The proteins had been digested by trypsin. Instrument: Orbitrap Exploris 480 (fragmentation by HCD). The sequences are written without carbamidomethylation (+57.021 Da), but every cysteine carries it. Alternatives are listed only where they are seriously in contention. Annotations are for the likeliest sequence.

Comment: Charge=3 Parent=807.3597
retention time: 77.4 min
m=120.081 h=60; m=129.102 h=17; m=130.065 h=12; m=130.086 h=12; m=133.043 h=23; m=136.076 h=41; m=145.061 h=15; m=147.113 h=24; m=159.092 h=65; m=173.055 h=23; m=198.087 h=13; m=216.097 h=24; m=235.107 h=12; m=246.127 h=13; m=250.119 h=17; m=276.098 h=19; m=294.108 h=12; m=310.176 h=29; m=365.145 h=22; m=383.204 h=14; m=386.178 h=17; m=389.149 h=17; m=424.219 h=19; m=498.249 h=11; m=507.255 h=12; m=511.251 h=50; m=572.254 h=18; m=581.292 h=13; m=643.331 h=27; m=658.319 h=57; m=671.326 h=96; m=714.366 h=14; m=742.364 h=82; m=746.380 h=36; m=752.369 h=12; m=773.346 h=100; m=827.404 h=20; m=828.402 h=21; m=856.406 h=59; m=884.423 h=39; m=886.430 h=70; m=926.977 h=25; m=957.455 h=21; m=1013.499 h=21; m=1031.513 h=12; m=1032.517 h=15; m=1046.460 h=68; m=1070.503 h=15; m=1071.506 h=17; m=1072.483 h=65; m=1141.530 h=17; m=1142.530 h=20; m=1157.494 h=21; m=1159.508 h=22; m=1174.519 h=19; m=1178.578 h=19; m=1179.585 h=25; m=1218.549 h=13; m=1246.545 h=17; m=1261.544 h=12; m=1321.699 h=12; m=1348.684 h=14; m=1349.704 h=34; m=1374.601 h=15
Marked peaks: 120.081: imm(F) | 129.102: y(1)-H2O+ | 130.086: y(1)-NH3+ | 133.043: imm(C(cam)) | 136.076: imm(Y) | 145.061: a(1)+ | 147.113: y(1)+ | 159.092: imm(W) | 173.055: b(1)+ | 198.087: int. NT-H2O | 216.097: int. NT | 235.107: int. FS | 310.176: y(2)+ | 365.145: int. SNY | 386.178: b(3)+ | 389.149: int. CID | 424.219: y(3)+ | 511.251: y(4)+ | 572.254: b(4)+ | 643.331: a(5)+ | 658.319: y(5)+ | 671.326: b(5)+ | 714.366: a(6)+ | 742.364: b(6)+ | 773.346: y(6)+ | 856.406: b(7)+ | 886.430: y(7)+ | 957.455: b(8)+ | 1046.460: y(8)+ | 1072.483: b(9)+ | 1157.494: y(9)-NH3+ | 1159.508: b(10)+ | 1174.519: y(9)+ | 1218.549: a(11)+ | 1246.545: b(11)+ | 1261.544: y(10)+ | 1374.601: b(12)+
Sequence: [Carbamyl]-EGRWVANTDSSQCIDFSNYK, 0.65
Observed mass: 2419.057 Da